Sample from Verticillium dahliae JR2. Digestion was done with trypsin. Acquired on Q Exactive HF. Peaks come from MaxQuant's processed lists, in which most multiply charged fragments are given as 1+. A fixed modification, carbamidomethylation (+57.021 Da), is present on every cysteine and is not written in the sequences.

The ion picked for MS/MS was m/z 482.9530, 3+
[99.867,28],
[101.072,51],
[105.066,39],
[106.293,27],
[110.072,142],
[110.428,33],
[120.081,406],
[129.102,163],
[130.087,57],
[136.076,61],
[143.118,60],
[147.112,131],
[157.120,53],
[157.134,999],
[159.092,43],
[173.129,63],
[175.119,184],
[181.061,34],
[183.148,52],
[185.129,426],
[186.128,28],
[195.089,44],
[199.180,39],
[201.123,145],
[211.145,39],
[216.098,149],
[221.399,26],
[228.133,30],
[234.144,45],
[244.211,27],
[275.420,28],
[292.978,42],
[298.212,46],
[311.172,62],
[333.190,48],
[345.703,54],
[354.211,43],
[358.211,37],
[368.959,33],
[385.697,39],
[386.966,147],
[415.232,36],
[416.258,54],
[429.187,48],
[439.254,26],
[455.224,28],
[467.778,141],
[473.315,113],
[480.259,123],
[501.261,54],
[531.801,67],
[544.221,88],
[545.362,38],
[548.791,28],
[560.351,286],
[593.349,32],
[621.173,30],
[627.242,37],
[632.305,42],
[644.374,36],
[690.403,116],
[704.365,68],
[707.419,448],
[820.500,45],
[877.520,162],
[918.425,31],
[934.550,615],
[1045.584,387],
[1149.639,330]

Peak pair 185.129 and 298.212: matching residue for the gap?
Observed 113.083, residue mass 113.084, matched to leucine or isoleucine (L/I).

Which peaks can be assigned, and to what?
175.119 is y1; 473.315 is y4; 560.351 is y5; 707.419 is y6; 354.211 is y6++; 820.500 is y7; 877.520 is y8; 934.550 is y9; 467.778 is y9++; 531.801 is y10++; 1149.639 is y11; 185.129 is b2; 298.212 is b3; 690.403 is y6-NH3; 345.703 is y6-NH3++; 1045.584 is y10-NH3; 157.134 is a2; 173.129 is internal LS-CO; 201.123 is internal LS; 216.098 is internal SQ; 228.133 is internal GGI; 101.072 is Q immonium; 120.081 is F immonium

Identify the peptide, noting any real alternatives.
ALLSQGGIFSGLKR, firm

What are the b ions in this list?
b2 and b3.

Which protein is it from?
Pyrroloquinoline quinone-dependent pyranose dehydrogenase beta-propeller domain-containing protein (VDGE_30707, A0A444RLZ5), residues 379 to 392; number of other genes with the same peptide: 1.

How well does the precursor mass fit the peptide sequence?
Taking 482.9524 as the calculated m/z, the error equals +1.2 ppm.

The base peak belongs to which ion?
The identity of the m/z 157.134 peak is a2: the first 2 residues (AL), charge 1+, minus CO.